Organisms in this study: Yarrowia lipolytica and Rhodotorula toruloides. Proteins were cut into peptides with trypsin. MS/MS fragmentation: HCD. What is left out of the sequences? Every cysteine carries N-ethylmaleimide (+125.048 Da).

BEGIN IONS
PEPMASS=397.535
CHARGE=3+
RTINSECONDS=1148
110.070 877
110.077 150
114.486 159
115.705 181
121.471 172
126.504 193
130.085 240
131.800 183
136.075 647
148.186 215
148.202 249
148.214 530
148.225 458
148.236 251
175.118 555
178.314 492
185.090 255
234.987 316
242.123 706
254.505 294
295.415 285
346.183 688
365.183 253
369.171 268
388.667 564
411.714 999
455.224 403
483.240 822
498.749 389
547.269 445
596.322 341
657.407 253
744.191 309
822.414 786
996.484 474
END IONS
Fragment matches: 175.118 (y(1)); 346.183 (y(3)); 483.240 (y(4)); 242.123 (y(4)^2); 596.322 (y(5)); 822.414 (y(7)); 411.714 (y(7)^2); 455.224 (y(8)^2); 996.484 (y(9)); 498.749 (y(9)^2); 547.269 (y(10)^2); 365.183 (y(10)^3); 369.171 (b(4)); 185.090 (int. PS); 110.070 (immonium H)
Candidate peptides:
1. PPSSPEIHGNR | firm, 99%
Formula: C50H79N17O17; Backbone bonds with an ion: 8 of 10; Neutral mass: 1189.583 Da; Specificity: one end was not made by the enzyme; Residues whose order the peaks leave open: P5-E6, G9-N10